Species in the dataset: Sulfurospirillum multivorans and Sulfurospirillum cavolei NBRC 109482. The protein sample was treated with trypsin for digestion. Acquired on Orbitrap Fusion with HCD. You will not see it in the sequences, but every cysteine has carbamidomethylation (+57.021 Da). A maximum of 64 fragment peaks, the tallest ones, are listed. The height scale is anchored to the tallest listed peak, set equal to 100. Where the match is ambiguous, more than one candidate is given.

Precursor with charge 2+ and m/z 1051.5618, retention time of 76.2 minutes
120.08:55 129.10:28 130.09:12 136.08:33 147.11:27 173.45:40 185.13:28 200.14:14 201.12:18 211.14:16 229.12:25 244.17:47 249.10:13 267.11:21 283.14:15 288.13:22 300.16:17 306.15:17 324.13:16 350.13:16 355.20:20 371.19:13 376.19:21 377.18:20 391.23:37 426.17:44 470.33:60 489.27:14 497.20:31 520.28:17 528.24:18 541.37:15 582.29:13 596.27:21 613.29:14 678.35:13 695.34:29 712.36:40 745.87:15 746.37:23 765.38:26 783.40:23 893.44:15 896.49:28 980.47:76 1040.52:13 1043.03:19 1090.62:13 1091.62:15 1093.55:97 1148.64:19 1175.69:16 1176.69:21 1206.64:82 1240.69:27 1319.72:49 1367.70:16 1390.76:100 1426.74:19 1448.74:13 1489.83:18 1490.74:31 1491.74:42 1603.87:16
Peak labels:
  147.11 y1
  244.17 y2
  520.28 y4
  678.35 y6
  765.38 y7
  893.44 y8
  980.47 y9
  1093.55 y10
  1206.64 y11
  1319.72 y12
  1390.76 y13
  1489.83 y14
  1603.87 y15
  185.13 b2
  371.19 b4
  613.29 b6
  712.36 b7
  783.40 b8
  896.49 b9
  129.10 y1-H2O
  130.09 y1-NH3
  355.20 y3-H2O
  596.27 b6-NH3
  695.34 b7-NH3
  201.12 internal LS
  288.13 internal SAF-H2O
  300.16 internal LAD
  306.15 internal SAF
  120.08 Imm-F
Top hit: ALADQNVALILSQSSAFEPK
Chance of being right: 98%
Not ruled out: n/a
PTMs: none; Calculated monoisotopic mass: 2101.1055 Da; Mass error: +1.7 ppm; Cleavages seen: 15 of 19; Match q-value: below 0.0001; Taxon: Sulfurospirillum multivorans